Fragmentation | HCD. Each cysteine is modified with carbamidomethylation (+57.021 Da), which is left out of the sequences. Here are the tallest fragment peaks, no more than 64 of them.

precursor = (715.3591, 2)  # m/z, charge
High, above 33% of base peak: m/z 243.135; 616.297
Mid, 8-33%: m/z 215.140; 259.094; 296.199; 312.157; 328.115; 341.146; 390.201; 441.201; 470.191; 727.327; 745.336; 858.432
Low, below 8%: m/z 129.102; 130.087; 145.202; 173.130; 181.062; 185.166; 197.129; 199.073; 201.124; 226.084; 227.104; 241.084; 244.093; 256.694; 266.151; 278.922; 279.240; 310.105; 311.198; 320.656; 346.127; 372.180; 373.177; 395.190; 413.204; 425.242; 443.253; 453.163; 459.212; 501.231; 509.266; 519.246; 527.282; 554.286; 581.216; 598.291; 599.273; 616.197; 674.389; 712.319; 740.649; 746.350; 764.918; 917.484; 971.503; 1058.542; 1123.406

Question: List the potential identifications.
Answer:
#1 IEESLLEPENEK: confident

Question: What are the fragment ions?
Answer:
ion	m/z
y1-18	129.102
y1-17	130.087
int(SL-28)	173.130
int(SL)	201.124
a2	215.140
int(EN-18)	226.084
int(EP)	227.104
int(EE-18)	241.084
b2	243.135
int(EN)	244.093
int(EE)	259.094
int(EES-18)	328.115
int(PEN)	341.146
int(EES)	346.127
b3	372.180
y6(2+)	373.177
y3	390.201
b4-18	441.201
int(ESLL)	443.253
b4	459.212
int(EPEN)	470.191
y4-18	501.231
y4	519.246
b5-18	554.286
y5-18	598.291
y5-17	599.273
y5	616.297
y6-18	727.327
y6	745.336
y7	858.432
y8	971.503
y9	1058.542

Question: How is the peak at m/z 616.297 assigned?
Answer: m/z 616.297 is labelled y5, which refers to the last 5 residues (PENEK), charge 1+.